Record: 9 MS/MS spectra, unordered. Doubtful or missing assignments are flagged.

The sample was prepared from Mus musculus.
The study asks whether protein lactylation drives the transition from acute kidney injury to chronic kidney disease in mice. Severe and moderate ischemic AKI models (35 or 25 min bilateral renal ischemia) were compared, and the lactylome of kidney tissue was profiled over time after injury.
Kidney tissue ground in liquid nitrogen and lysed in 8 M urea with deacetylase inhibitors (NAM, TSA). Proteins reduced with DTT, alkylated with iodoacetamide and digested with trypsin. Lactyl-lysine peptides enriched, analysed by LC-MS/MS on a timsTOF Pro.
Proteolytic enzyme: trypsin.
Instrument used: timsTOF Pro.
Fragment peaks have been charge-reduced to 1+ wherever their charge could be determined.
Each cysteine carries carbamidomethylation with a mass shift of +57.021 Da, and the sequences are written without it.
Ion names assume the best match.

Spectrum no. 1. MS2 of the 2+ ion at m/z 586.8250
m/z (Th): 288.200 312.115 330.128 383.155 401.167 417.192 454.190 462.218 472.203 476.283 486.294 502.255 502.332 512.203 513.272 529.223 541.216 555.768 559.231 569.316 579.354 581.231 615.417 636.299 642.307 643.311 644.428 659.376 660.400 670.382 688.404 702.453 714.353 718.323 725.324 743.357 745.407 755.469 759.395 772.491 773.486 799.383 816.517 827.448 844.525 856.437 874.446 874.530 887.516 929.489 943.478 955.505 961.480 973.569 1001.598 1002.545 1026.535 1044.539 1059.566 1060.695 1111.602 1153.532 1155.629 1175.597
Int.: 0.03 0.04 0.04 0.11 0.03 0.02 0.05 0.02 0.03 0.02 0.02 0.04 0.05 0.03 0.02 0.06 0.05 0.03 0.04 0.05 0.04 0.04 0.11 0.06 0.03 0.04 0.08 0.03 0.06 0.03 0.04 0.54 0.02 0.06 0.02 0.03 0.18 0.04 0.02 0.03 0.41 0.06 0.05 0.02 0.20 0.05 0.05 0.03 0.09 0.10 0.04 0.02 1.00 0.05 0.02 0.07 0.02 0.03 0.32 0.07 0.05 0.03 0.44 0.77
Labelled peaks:
  644.428 y5
  772.491 y6
  887.516 y7
  1002.545 y8
  1059.566 y9
  401.167 b4
  529.223 b5
  642.307 b6
  856.437 b7
  955.505 b8
  1026.535 b9
  755.469 y6-NH3
  383.155 b4-H2O
  512.203 b5-NH3
Leading candidate: LGDDQLK[hydroxyisobutyryl]VAK
Assignment confidence: 90%

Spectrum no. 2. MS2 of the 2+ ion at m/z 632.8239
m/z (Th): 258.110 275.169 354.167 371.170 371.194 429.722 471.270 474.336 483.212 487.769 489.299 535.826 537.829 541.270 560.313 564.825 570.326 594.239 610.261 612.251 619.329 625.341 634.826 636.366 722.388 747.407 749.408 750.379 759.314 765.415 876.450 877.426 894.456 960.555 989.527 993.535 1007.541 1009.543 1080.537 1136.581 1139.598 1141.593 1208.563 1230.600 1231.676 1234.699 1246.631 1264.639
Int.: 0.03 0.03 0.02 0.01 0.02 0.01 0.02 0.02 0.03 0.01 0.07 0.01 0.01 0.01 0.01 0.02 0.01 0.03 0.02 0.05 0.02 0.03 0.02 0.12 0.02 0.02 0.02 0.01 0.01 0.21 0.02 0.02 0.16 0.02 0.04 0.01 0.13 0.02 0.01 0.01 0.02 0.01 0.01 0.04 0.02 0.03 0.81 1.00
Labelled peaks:
  275.169 y2
  489.299 y3
  636.366 y4
  765.415 y5
  894.456 y6
  1007.541 y7
  1136.581 y8
  258.110 b2
  371.194 b3
  747.407 y5-H2O
  876.450 y6-H2O
  877.426 y6-NH3
  989.527 y7-H2O
  354.167 b3-NH3
  483.212 b4-NH3
  612.251 b5-NH3
  759.314 b6-NH3
  1264.639 parent
Leading candidate: QELEEFK[hydroxyisobutyryl]QK
Assignment confidence: 90%

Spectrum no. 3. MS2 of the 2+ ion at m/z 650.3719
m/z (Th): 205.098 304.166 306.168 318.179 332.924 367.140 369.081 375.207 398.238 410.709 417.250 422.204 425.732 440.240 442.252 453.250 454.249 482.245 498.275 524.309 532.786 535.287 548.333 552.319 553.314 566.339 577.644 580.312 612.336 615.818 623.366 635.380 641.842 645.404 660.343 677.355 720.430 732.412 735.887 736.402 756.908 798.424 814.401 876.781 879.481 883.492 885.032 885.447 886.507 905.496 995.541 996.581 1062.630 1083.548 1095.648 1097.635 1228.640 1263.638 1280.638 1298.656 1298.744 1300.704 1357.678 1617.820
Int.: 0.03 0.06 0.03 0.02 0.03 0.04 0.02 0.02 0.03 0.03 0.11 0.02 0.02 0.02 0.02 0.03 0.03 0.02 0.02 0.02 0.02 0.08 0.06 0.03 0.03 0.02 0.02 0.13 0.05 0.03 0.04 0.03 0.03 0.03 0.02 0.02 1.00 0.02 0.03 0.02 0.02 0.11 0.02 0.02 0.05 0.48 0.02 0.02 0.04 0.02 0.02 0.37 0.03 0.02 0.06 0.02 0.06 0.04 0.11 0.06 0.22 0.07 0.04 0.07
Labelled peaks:
  524.309 y3
  720.430 y5
  883.492 y6
  442.252 y6++
  996.581 y7
  1095.648 y8
  548.333 y8++
  205.098 b2
  304.166 b3
  417.250 b4
  580.312 b5
  552.319 a5
Leading candidate: GFVLYPVK[hydroxyisobutyryl]YK
Assignment confidence: 60%
Runners-up: GFVLYPVKYK[hydroxyisobutyryl] [30%]
Too few site-determining ions to place the modification firmly.

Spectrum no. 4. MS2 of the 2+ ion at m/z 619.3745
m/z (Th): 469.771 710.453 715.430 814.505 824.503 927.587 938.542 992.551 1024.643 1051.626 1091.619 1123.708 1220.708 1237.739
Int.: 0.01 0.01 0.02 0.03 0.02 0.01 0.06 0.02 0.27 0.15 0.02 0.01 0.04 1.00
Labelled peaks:
  715.430 y5
  814.505 y6
  927.587 y7
  1024.643 y8
  1123.708 y9
Leading candidate: GGVPLVK[hydroxyisobutyryl]EKPK
Assignment confidence: 50%
Runners-up: GGVPLVKEK[hydroxyisobutyryl]PK [35%]
Too few site-determining ions to place the modification firmly.

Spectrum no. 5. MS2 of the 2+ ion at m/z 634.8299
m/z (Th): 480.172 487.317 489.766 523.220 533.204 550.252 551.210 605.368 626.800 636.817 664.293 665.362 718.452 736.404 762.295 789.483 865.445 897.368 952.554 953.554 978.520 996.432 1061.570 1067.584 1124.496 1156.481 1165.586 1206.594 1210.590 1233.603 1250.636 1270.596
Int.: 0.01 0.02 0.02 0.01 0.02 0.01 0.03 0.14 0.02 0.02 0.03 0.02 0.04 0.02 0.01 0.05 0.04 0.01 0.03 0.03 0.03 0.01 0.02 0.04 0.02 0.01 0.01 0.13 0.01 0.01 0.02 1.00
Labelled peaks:
  605.368 y4
  718.452 y5
  789.483 y6
  952.554 y7
  1067.584 y8
  480.172 b4
  551.210 b5
  664.293 b6
  533.204 b5-H2O
  523.220 a5
  953.554 y7 isotope
Leading candidate: NSDYAIPK[hydroxyisobutyryl]FK
Assignment confidence: 75%
Runners-up: NSDYAIPKFK[hydroxyisobutyryl] [10%]
Too few site-determining ions to place the modification firmly.

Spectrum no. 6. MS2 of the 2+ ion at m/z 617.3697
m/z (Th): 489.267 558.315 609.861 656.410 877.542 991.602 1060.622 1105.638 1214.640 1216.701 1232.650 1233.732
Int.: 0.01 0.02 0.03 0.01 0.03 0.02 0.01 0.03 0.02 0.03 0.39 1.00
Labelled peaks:
  877.542 y6
  991.602 y7
  1105.638 y8
  1233.732 parent
Leading candidate: KNNIK[hydroxyisobutyryl]LYVR
Assignment confidence: 35%

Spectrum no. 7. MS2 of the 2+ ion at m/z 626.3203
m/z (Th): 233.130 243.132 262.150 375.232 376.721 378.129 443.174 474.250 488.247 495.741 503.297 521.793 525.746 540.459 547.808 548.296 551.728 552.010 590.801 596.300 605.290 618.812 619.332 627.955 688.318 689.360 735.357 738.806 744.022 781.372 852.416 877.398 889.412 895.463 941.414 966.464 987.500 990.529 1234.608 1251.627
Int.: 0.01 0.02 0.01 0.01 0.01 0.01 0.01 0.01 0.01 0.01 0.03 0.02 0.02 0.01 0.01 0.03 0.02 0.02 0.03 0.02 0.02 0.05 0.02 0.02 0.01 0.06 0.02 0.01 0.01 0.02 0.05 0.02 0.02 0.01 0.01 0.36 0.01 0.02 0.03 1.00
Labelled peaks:
  262.150 y2
  375.232 y3
  503.297 y4
  689.360 y6
  852.416 y7
  966.464 y8
  590.801 y9++
  877.398 b7
  495.741 b8++
  1251.627 parent
Leading candidate: AK[hydroxyisobutyryl]NYADQISR
Assignment confidence: 90%

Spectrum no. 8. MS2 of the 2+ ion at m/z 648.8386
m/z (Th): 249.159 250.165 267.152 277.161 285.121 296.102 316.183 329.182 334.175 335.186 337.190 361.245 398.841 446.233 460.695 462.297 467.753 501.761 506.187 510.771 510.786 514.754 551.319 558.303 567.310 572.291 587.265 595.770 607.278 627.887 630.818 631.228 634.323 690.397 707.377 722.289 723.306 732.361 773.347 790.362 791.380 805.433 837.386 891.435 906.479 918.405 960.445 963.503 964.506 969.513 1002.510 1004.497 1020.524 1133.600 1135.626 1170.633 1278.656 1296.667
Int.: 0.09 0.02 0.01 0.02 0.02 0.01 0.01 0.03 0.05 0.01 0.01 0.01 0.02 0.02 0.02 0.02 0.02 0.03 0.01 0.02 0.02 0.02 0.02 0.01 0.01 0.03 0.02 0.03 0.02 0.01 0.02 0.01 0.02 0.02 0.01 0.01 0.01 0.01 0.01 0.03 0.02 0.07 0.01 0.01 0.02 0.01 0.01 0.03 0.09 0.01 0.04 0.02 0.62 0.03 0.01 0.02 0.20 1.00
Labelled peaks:
  361.245 y2
  462.297 y3
  690.397 y5
  805.433 y6
  906.479 y7
  963.503 y8
  1020.524 y9
  510.771 y9++
  1133.600 y10
  567.310 y10++
  334.175 b3
  607.278 b6
  722.289 b7
  337.190 y5-NH3++
  1002.510 y9-H2O
  501.761 y9-H2O++
  558.303 y10-H2O++
  918.405 b9-H2O
  249.159 a2
  1296.667 parent
  329.182 LGGT internal
Leading candidate: YLGGTDDLTK[hydroxyisobutyryl]K
Assignment confidence: 85%

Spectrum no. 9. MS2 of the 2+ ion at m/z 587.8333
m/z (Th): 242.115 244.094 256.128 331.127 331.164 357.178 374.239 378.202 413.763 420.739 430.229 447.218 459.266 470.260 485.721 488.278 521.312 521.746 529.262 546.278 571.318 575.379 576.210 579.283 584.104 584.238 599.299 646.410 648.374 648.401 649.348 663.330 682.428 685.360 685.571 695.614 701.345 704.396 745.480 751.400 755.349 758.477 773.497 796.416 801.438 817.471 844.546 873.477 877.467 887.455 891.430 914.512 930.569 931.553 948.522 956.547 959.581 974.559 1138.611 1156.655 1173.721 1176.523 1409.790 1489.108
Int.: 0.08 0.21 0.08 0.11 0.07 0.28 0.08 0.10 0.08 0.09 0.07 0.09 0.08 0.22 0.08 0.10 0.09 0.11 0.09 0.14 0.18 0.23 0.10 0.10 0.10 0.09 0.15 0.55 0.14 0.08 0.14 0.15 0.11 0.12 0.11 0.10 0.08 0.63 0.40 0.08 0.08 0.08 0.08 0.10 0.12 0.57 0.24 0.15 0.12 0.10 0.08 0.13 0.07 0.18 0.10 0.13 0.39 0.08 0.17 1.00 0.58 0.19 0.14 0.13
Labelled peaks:
  575.379 y4
  646.410 y5
  745.480 y6
  844.546 y7
  959.581 y8
  331.127 b3
  529.262 b5
  701.345 b7
  796.416 b8-H2O
Leading candidate: NTDVVATLK[hydroxyisobutyryl]K
Assignment confidence: 75%
Runners-up: NTDVVATLKK[hydroxyisobutyryl] [15%]
Too few site-determining ions to place the modification firmly.